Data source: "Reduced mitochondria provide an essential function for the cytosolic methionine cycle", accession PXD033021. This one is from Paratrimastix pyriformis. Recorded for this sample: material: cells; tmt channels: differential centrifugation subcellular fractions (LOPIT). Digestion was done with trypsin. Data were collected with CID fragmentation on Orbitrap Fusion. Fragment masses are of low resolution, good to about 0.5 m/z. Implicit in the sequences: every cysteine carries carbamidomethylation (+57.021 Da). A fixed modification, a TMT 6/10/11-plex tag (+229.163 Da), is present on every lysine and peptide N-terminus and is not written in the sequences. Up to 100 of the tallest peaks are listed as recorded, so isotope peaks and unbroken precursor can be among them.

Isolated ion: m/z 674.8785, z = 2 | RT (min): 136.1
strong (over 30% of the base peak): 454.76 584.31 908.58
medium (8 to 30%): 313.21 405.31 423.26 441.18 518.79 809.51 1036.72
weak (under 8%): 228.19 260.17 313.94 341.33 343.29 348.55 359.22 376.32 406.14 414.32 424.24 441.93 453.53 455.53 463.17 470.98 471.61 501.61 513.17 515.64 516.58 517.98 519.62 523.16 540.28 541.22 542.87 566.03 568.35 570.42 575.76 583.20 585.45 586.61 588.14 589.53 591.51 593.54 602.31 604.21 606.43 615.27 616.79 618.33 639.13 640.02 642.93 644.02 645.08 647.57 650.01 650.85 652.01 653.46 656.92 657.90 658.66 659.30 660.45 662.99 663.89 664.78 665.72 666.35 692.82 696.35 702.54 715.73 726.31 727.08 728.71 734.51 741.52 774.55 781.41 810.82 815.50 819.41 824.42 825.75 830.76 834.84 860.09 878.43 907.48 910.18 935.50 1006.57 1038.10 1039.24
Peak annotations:
313.21 y2
441.18 y3
540.28 y4
653.46 y5
935.50 y8
1006.57 y9
414.32 b2
696.35 b5
809.51 b6
908.58 b7
1036.72 b8
423.26 y3-H2O
541.22 y4 isotope
Likeliest peptide: LAGPQLVQMY
Conf.: 99%
Mods: only the fixed ones
Molecular formula: C59[13C]4H102N13[15N]O16S
Calculated mass: 1347.7423 Da
Precursor error: +0.1 ppm
Cleavages seen: 6 of 9
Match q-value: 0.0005
Protein match: 26S proteasome regulatory subunit 6A (PAPYR_2839, A0ABQ8USB8)
Location: 233-242
Organism: Paratrimastix pyriformis
Observed mass: 1347.742 Da
Termini: one end was not made by the enzyme